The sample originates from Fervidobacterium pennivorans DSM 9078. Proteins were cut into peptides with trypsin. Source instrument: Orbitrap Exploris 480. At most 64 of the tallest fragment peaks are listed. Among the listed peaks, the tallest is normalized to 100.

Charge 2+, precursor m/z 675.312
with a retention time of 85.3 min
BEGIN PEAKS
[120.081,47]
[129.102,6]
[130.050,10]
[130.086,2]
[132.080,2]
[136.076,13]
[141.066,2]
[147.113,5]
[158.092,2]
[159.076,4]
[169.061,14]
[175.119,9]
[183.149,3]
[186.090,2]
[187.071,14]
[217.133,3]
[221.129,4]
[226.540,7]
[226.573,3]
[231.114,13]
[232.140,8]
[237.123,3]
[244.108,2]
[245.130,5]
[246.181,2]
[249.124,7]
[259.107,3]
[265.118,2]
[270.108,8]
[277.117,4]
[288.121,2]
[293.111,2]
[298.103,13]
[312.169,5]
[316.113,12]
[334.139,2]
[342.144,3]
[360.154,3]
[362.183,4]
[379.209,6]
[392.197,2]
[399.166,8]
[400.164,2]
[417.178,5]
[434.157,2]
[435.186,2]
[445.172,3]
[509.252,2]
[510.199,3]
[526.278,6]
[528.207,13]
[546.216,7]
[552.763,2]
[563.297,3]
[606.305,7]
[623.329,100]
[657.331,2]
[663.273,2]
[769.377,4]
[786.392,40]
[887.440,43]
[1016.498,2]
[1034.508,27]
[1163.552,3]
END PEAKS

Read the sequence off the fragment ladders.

Since the precursor at m/z 675.312 has charge 2+, its neutral mass is 1348.609 Da.

From the C-terminus, the y series, with water plus one proton (19.018) as its origin:
y1 175.119: +156.101 = R
y2 232.140: +57.021 = G
y3 379.209: +147.069 = F
y4 526.278: +147.069 = F
y5 623.329: +97.051 = P
y6 786.392: +163.063 = Y
y7 887.440: +101.048 = T
y8 1034.508: +147.068 = F
y9 1163.552: +129.044 = E
Beyond the last y ion, up to the whole peptide (MH+): 186.06 = a gap (could be W, or A + D, or E + G, in either order)

b series, read from the N-terminus, starting from a proton (1.007):
b? 187.071: +186.064 = a gap (could be W, or A + D, or E + G, in either order)
b? 316.113: +129.042 = E

Result: <186.064>EFTYPFFGR, incomplete where a mass is shown.

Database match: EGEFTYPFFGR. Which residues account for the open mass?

186.064 Da is EG, whose residues add up to 186.064.
Peptide mass: 1348.609 Da (calculated).

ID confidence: near certain, 99%
Fragment assignments: y1 175.119, y2 232.140, y3 379.209, y4 526.278, y5 623.329, y5^2+ 312.169, y6 786.392, y7 887.440, y8 1034.508, y9 1163.552, b2 187.071, b3 316.113, y1-NH3 158.092, y3-NH3 362.183, y4-NH3 509.252, y5-NH3 606.305, y8-H2O 1016.498, b2-H2O 169.061, b3-H2O 298.103, b4-H2O 445.172, b5-H2O 546.216, a2 159.076, a3 288.121, internal PF-CO 217.133, internal FT-CO 221.129, internal FT-H2O 231.114, internal TY-CO 237.123, internal PF 245.130, internal FT 249.124, internal EF-H2O 259.107, internal TY 265.118, internal EF 277.117, internal GEF 334.139, internal PFF 392.197, internal GEFT 435.186, imm F 120.081, imm Y 136.076